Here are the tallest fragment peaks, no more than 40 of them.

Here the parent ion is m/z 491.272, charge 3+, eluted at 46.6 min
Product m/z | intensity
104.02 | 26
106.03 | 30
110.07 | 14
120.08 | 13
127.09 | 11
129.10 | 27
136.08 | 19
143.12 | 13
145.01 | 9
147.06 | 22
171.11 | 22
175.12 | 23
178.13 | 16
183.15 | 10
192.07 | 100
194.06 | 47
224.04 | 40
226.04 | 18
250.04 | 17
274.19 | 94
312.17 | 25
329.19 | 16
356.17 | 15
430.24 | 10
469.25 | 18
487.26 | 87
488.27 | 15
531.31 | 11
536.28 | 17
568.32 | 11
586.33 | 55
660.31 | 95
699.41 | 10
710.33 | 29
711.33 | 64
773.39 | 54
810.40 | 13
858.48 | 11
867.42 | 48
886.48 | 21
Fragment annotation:
ion	m/z
y1	175.12
y3	329.19
y4	430.24
y5	487.26
y6	586.33
y7	699.41
b6	660.31
b7	773.39
b8	886.48
y3-NH3	312.17
y5-H2O	469.25
y6-H2O	568.32
a8	858.48
Potential peptides:
1) MRSGIDILVGTPGR (high, 99%)
Modifications: none | Elemental formula: C62H110N20O19S | Calculated monoisotopic mass: 1470.7977 Da | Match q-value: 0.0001 | Residues whose order the peaks leave open: M1-D6, P12-G13

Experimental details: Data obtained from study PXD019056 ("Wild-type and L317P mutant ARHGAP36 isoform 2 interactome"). In terms of species, the sample is from Mus musculus. Conditions of this sample: strain: NIH-3T3; material: fibroblast cells; treatment: retroviral transduction of ARHGAP36-LAP; time: 24 hours after transduction; medium: DMEM with 10% calf serum; extract: LAP tandem affinity purification (anti-GFP and S-protein beads), on-bead digest. The digestion used trypsin.